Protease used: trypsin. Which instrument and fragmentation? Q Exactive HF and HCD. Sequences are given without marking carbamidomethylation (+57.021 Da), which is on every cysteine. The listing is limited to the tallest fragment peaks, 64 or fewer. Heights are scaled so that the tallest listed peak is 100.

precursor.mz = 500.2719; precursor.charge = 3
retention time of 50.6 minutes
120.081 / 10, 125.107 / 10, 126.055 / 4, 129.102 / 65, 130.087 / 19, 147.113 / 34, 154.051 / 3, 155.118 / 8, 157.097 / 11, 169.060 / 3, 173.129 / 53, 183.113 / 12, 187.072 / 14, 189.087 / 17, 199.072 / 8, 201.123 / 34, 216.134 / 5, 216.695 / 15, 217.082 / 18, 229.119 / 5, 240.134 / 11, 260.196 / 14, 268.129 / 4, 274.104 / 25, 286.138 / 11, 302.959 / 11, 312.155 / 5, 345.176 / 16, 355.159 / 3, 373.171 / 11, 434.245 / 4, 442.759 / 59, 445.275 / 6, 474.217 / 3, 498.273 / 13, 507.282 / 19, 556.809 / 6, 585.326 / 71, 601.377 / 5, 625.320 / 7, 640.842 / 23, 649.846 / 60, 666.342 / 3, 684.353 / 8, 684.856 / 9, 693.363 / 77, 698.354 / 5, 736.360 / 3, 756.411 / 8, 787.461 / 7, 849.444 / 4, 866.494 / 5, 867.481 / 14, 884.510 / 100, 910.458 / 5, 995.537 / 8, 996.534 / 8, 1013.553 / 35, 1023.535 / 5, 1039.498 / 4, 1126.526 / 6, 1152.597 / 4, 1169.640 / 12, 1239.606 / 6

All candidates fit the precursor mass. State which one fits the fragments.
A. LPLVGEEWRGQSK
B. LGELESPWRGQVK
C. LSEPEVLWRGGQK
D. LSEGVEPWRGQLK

Best fit: D

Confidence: very high
Peak identities:
- y(1), 147.11
- y(2), 260.20
- y(4), 445.28
- y(5), 601.38
- y(6), 787.46
- y(7), 884.51
- y(7)++, 442.76
- y(8), 1013.55
- y(8)++, 507.28
- y(9)++, 556.81
- y(10), 1169.64
- y(10)++, 585.33
- y(11)++, 649.85
- y(12)++, 693.36
- b(2), 201.12
- b(11), 1239.61
- y(1)-H2O, 129.10
- y(1)-NH3, 130.09
- y(7)-NH3, 867.48
- y(7)-NH3++, 434.25
- y(8)-H2O, 995.54
- y(8)-NH3, 996.53
- y(8)-H2O++, 498.27
- y(11)-H2O++, 640.84
- y(12)-H2O++, 684.35
- y(12)-NH3++, 684.86
- b(2)-H2O, 183.11
- b(3)-H2O, 312.16
- a(2), 173.13
- int. GV, 157.10
- int. EG-H2O, 169.06
- int. EG, 187.07
- int. SE-CO, 189.09
- int. SE-H2O, 199.07
- int. SE, 217.08
- int. VE, 229.12
- int. EGV-H2O, 268.13
- int. SEG, 274.10
- int. EGV, 286.14
- int. SEGV, 373.17
- int. PWRGQ, 625.32